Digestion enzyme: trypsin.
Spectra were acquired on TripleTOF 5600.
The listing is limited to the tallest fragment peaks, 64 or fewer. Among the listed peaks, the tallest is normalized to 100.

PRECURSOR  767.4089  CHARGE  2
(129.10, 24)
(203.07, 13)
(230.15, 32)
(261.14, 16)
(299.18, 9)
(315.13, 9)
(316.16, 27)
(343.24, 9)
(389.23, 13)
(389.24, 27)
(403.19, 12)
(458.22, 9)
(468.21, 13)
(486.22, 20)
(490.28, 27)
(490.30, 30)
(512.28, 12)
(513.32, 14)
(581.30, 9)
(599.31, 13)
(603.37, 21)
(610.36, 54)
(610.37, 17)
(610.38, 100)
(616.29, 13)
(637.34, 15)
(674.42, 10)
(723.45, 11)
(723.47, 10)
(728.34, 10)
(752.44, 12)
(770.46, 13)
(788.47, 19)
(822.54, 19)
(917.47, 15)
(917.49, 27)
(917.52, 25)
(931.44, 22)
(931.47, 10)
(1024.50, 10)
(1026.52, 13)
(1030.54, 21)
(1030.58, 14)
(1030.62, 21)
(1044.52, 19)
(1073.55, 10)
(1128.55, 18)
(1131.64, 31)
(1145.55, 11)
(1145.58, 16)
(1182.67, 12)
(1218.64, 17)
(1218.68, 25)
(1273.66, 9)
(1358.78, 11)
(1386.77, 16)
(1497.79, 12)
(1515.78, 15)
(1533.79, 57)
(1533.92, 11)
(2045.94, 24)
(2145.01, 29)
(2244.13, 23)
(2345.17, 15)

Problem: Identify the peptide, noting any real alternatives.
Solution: SDLSTLENAITKLE - 99%

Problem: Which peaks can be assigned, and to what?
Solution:
1131.64,y10
490.30,y4
917.49,y8
316.16,b3
389.24,y3
931.44,b9
603.37,y5
486.22,b5-H2O
788.47,y7
1044.52,b10
1128.55,b11-NH3
1218.64,y11
261.14,y2
1145.58,b11
1386.77,b13
637.34,b12++
1030.58,y9
1026.52,b10-H2O
599.31,b6-H2O
770.46,y7-H2O
203.07,b2
728.34,b7-H2O
674.42,y6
299.18,int. NAI
1273.66,b12
315.13,int. ENA

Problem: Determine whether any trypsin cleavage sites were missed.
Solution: It contains 1, located after K12.